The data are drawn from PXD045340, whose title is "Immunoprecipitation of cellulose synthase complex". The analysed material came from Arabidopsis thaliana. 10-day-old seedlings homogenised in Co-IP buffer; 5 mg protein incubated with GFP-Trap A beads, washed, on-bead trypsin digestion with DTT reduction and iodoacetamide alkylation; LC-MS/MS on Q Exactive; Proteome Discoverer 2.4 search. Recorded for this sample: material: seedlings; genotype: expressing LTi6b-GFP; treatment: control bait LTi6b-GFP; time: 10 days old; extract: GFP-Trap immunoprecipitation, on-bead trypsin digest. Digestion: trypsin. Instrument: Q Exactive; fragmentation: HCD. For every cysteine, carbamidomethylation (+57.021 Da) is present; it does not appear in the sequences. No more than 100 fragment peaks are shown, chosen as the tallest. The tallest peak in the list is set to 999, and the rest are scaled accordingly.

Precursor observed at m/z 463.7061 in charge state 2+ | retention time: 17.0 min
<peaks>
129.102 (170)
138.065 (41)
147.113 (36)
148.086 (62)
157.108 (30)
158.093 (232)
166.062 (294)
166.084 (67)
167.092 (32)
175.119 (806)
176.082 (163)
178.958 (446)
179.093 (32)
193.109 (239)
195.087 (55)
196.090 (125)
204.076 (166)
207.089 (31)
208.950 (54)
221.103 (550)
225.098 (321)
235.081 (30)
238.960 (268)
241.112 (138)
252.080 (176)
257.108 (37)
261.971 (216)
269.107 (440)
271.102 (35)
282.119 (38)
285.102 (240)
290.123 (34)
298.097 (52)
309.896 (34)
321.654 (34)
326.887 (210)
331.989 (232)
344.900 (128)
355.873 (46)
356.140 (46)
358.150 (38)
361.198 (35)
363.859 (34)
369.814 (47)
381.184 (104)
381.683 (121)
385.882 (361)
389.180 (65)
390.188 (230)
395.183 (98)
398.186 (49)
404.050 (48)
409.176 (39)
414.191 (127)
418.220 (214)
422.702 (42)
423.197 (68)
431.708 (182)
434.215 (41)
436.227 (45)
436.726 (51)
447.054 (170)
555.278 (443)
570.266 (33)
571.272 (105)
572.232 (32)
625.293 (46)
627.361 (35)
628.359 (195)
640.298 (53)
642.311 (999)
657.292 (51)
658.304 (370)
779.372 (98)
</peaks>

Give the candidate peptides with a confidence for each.
M(ox)HSHGWR, probability 0.98

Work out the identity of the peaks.
- 157.108: y1-H2O
- 158.093: y1-NH3
- 175.119: y1
- 221.103: b2-CH4SO
- 257.108: a2
- 282.119: int(SHG)
- 285.102: b2
- 361.198: y2
- 381.184: y6-H2O++
- 390.188: y6++
- 418.220: y3
- 431.708: precursor-CH4SO++
- 555.278: y4
- 642.311: y5
- 779.372: y6

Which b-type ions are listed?
b2.

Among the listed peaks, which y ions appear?
y1, y2, y3, y4, y5 and y6.